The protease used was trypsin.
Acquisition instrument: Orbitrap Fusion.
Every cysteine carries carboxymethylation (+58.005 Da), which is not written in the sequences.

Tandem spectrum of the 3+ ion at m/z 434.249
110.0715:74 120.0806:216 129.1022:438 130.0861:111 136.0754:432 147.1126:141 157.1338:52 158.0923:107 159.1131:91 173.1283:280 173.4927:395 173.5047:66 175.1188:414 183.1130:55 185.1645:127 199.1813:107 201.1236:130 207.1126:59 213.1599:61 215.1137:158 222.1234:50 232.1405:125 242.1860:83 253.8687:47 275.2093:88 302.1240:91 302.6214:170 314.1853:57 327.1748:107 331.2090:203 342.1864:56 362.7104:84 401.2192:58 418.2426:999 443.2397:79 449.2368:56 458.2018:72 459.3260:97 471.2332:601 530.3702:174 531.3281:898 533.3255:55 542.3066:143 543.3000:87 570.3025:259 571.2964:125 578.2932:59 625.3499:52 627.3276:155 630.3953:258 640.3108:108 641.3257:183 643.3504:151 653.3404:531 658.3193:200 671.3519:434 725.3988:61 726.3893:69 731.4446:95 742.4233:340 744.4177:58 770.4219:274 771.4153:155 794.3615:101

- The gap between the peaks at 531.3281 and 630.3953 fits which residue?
  A residue mass of 99.0684, that of valine (V), matches the observed gap of 99.0672.

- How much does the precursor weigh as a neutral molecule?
  Taking the proton mass 1.00728 off the m/z and then multiplying by 3 gives 1299.725 Da.

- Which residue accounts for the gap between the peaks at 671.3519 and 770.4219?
  Subtraction gives 99.0700, which matches the residue mass of valine (V) (99.0684).

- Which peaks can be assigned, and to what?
  175.1188: y1 +R, 232.1405: y2 +G, 331.2090: y3 +V, 418.2426: y4 +S, 531.3281: y5 +L, 630.3953: y6 +V, 731.4446: y7 +T, 342.1864: b3 +RQG, 471.2332: b4 +E, 570.3025: b5 +V, 671.3519: b6 +T, 770.4219: b7 +V, 158.0923: y1-NH3, 215.1137: y2-NH3, 314.1853: y3-NH3, 401.2192: y4-NH3, 653.3404: b6-H2O, 327.1748: b6-H2O(2+), 443.2397: a4, 542.3066: a5, 643.3504: a6, 742.4233: a7, 173.1283: internal-VT-CO, 183.1130: internal-VT-H2O, 185.1645: internal-VL-CO, 201.1236: internal-VT, 213.1599: internal-VL

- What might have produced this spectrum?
  RQGEVTVLSVGR - 0.99

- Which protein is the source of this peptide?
  RELT-like protein 1 (RELL1, Q8IUW5), residues 216 to 227.